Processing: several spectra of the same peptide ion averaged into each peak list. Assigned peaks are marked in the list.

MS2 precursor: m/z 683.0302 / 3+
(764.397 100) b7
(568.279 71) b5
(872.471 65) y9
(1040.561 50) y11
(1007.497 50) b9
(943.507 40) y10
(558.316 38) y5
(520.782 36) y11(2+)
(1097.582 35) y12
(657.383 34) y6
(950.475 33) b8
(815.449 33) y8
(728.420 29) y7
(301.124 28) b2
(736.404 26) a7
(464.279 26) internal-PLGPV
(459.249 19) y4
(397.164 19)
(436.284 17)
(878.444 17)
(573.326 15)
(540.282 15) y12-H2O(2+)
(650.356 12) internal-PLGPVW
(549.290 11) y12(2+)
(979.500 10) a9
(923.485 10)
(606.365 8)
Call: HYPLGPVWGPAGSAVVSQPK
Estimated probability: 0.99
Mods: none; Bond coverage: 12 of 19

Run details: Taxonomy: Zea mays. Fragmentation method: CID.